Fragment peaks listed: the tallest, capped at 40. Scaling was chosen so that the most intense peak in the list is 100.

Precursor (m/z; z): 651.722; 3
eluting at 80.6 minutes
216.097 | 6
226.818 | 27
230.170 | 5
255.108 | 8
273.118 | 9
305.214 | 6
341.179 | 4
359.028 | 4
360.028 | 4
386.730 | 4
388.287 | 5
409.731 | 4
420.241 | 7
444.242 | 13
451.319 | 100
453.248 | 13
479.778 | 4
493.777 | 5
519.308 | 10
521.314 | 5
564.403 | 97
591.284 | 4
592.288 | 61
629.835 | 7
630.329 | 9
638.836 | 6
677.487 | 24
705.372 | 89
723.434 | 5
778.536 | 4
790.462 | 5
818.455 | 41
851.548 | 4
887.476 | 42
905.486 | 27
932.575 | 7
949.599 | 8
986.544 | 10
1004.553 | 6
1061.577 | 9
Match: (tmtpro)-DGDLISVGNTLIK(tmtpro)
ID confidence: 99%
Formula: C74[13C]14H151N17[15N]4O27
Calculated monoisotopic mass: 1952.1439 Da
Share of listed intensity explained: 80%
Bond coverage: 11 of 12
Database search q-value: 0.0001
Source protein: FHA domain-containing protein (Bd0031, Q6MRP4)
Measured neutral mass: 1952.144 Da
Residues the ladder does not order: G2-D3
Assignments: {"451.32": "y1", "564.40": "y2", "705.37": "b4", "592.29": "b3", "887.48": "b6-H2O", "818.46": "b5", "905.49": "b6", "677.49": "y3", "986.54": "b7-H2O", "1061.58": "b8", "273.12": "int(GNT)", "255.11": "int(GNT-H2O)", "949.60": "y6", "420.24": "b1", "932.58": "y6-NH3", "216.10": "int(NT)", "305.21": "tag ion", "1004.55": "b7", "790.46": "a5", "778.54": "y4"}

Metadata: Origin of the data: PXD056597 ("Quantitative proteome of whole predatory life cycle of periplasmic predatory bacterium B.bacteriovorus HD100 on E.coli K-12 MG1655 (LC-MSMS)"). Organism(s): Bdellovibrio bacteriovorus HD100. The sample: strain: HD100 and K-12 MG1655; material: cell pellet; genotype: wild type; medium: Ca/HEPES buffer. The digest was prepared with trypsin. Instrument = Orbitrap Fusion Lumos.